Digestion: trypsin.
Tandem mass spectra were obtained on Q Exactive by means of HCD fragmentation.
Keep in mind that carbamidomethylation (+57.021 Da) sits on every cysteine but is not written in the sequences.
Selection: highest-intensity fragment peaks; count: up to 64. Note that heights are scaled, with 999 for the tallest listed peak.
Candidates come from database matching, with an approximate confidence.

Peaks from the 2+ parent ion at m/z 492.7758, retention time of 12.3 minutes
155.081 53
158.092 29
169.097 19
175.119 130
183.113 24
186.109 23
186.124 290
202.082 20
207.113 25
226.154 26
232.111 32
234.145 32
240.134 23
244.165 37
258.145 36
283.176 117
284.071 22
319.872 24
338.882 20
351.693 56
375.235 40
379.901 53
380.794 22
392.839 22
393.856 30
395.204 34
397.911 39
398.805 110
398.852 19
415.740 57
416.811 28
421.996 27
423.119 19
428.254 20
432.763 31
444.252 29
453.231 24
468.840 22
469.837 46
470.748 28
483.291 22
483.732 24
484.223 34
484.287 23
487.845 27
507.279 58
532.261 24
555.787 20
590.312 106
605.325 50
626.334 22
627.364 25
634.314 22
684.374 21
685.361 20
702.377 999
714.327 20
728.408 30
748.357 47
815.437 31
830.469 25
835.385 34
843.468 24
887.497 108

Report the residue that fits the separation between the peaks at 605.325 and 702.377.
gap=97.052; residue=proline (P); residue mass=97.053

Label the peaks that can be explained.
175.119 y1, 375.235 y3, 605.325 y5, 702.377 y6, 351.693 y6 2+, 830.469 y7, 415.740 y7 2+, 887.497 y8, 444.252 y8 2+, 155.081 b2, 283.176 b3, 158.092 y1-NH3, 186.124 internal GK, 226.154 internal KP

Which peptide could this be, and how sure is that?
PGKPTELSR 0.99

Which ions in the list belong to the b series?
b2 and b3.

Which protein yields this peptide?
Clathrin light chain (LOC104237268, A0A1U7XC68, Nicotiana sylvestris), residues 234 to 242 (other genes whose proteins hold it: 4).

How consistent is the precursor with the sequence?
m/z (calc) = 492.7773; error = -3.0 ppm.

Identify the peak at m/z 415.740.
Identity of m/z 415.740: y7 2+ - the last 7 residues (KPTELSR), charge 2+.